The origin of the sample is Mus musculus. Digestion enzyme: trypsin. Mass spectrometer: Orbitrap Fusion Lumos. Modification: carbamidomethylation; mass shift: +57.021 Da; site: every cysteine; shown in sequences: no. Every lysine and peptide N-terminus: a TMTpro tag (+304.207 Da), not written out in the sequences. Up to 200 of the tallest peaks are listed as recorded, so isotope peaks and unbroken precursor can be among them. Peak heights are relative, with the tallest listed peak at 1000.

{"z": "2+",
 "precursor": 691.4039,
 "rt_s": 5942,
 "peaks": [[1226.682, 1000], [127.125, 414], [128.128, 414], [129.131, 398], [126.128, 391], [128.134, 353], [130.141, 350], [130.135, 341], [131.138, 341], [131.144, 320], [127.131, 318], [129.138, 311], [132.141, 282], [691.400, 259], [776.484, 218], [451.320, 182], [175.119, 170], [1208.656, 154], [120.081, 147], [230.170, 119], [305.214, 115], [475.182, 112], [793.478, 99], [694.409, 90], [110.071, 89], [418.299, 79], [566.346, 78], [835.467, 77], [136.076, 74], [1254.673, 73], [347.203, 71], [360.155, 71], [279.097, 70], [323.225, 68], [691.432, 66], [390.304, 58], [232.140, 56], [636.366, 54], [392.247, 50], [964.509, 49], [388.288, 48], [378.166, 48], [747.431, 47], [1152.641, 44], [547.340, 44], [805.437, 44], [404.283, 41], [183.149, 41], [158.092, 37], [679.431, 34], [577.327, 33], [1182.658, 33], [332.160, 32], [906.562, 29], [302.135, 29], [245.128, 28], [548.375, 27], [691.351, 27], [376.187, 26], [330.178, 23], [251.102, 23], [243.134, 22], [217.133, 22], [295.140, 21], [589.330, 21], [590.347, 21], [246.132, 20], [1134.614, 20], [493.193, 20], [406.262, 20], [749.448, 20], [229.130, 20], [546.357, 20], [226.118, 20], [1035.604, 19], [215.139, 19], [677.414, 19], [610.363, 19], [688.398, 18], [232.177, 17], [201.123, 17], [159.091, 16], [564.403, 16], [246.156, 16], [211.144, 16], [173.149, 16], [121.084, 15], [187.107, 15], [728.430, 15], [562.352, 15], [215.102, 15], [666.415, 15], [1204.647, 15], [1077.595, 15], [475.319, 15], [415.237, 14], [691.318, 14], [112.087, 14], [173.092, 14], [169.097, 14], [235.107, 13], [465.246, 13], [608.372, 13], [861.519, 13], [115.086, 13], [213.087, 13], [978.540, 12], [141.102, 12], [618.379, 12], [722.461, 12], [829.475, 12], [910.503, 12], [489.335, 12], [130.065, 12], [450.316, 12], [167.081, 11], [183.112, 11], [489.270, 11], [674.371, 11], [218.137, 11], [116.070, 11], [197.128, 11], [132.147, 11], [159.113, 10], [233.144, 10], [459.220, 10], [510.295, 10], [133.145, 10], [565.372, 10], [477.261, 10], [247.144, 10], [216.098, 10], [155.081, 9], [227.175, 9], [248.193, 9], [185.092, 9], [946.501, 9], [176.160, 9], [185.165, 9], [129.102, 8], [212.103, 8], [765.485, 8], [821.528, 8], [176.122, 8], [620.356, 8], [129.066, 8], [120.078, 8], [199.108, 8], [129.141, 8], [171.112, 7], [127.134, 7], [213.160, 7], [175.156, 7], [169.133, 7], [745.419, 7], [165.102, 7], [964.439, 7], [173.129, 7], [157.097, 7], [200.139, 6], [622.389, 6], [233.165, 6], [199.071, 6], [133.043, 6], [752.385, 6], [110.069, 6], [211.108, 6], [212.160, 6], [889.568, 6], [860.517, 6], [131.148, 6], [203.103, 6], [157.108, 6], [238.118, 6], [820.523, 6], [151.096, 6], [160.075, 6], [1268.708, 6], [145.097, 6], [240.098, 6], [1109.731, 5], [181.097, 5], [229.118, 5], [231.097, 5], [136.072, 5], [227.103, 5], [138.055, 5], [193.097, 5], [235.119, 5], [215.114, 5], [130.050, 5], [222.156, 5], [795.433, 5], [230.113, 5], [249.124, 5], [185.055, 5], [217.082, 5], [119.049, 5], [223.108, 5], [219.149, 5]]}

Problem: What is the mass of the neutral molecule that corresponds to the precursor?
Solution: From (m/z − 1.00728) × 2 we get 1380.793 Da.

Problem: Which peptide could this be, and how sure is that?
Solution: IEFVIETAR
Posterior probability: 0.99

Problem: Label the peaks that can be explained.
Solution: immonium R-NH3 (112.09) | immonium F (120.08) | immonium F isotope (121.08) | tag reporter (126.13) | tag reporter (127.13) | tag reporter (127.13) | tag reporter (127.13) | tag reporter (128.13) | tag reporter (128.13) | tag reporter (129.13) | tag reporter (129.14) | tag reporter (129.14) | tag reporter (130.14) | tag reporter (130.14) | tag reporter (131.14) | tag reporter (131.14) | tag reporter (131.15) | tag reporter (132.14) | tag reporter (132.15) | tag reporter (133.15) | y1-H2O (157.11) | y1-NH3 (158.09) | y1 (175.12) | y1 isotope (176.12) | y2-NH3 (229.13) | y4-NH3 2+ (230.11) | y2 (246.16) | int. ETA (302.14) | cleaved tag (305.21) | y3-NH3 (330.18) | y3 (347.20) | int. EFV (376.19) | a1 (390.30) | b1 (418.30) | y4-NH3 (459.22) | int. EFVI (489.27) | b2 (547.34) | y5 (589.33) | a3 (666.42) | y6 (688.40) | parent 2+ (691.40) | b3 (694.41) | a4 (765.49) | b4 (793.48) | y7 (835.47) | b5 (906.56) | y8-H2O (946.50) | y8 (964.51) | b6 (1035.60)